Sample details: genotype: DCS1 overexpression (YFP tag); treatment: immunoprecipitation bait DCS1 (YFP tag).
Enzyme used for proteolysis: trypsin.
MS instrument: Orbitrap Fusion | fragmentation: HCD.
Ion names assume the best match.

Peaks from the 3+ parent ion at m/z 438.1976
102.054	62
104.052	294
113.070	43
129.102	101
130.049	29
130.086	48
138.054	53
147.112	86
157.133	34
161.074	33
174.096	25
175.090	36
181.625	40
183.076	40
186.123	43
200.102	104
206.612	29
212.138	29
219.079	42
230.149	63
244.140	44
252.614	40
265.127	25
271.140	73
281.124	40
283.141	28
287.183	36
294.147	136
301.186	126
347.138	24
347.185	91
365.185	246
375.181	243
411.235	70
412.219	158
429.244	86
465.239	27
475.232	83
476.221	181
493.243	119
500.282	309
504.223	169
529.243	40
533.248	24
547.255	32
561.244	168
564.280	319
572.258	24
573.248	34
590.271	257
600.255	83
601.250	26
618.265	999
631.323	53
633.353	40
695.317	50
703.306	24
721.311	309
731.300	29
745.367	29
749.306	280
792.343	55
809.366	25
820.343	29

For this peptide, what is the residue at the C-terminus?
Lysine [K].

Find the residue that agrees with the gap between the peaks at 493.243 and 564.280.
Gap of 71.037 observed, consistent with residue mass 71.037 for alanine (A).

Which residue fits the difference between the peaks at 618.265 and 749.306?
For a gap of 131.041, the match is methionine (M), with residue mass 131.040.

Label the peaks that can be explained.
y1+ +K (147.112) | y2+ +M(+15.99) (294.147) | y3+ +A (365.185) | y4+ +Q (493.243) | y5+ +A (564.280) | y6+ +M (695.317) | y8+ +GG (809.366) | b2+ +RS (244.140) | b3+ +M (375.181) | b4+ +E (504.223) | b4++ (252.614) | b5+ +G (561.244) | b5++ (281.124) | b6+ +G (618.265) | b7+ +M (749.306) | b8+ +A (820.343) | y1-H2O+ (129.102) | y1-NH3+ (130.086) | y2-CH4SO+ (230.149) | y3-CH4SO+ (301.186) | y4-CH4SO+ (429.244) | y4-H2O+ (475.232) | y4-NH3+ (476.221) | y5-CH4SO+ (500.282) | y5-NH3+ (547.255) | y6-CH4SO+ (631.323) | y8-CH4SO+ (745.367) | y8-NH3+ (792.343) | b6-H2O+ (600.255) | b7-H2O+ (731.300) | a3+ (347.185) | a5+ (533.248) | a6+ (590.271) | a7+ (721.311) | int. AQ (200.102) | int. SM (219.079) | int. AQA (271.140) | int. QAM(+15.99) (347.138) | imm. E (102.054) | imm. M (104.052)

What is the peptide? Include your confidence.
RSMEGGMAQAM(+15.99)K
How sure: almost certain

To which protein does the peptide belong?
Nucleic acid-binding protein (MGN6.19, F4JXC2), residues 306 to 317; the same sequence is also encoded elsewhere (other genes: 4).

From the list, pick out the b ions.
b2, b3, b4, b5, b6, b7 and b8.

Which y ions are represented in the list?
y1, y2, y3, y4, y5, y6 and y8.